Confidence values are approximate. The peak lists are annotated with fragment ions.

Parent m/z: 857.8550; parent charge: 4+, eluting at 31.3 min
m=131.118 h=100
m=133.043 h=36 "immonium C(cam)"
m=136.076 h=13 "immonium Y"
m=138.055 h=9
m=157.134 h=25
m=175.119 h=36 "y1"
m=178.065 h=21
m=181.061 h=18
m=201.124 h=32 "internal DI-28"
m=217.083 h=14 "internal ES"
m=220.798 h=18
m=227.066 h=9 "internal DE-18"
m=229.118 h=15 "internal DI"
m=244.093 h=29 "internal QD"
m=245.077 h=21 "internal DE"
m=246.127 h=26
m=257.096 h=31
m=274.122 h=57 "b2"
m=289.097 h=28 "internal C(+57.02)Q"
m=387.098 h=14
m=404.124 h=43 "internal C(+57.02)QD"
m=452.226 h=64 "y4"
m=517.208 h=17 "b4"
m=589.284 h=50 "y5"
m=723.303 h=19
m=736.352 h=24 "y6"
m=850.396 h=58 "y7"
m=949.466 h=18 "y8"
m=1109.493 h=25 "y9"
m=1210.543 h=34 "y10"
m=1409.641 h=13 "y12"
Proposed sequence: LC(+57.02)QDIDEC(+57.02)ESGAHQC(+57.02)SEAQTC(+57.02)VNFHGGYR
Certainty: 90%
Mass error: +5.8 ppm
Bond coverage: 11 of 28
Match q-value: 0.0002
Protein match: EGF-containing fibulin-like extracellular matrix protein 2 (EFEMP2, A0A5F5PL54)
Residues: 354-382
Taxon: Equus caballus
Neutral mass: 3427.391 Da
Stretches of unproven order: L1-C2, Q3-D4, I5-E17, A18-Q19, G26-Y28

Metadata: The sample material stems from Equus caballus. Sample conditions: material: synovial fluid; health: osteoarthritis; extract: ProteoMiner low-abundance protein enrichment, on-bead tryptic digest. The proteins underwent trypsin digestion. The peptides were measured on Q Exactive.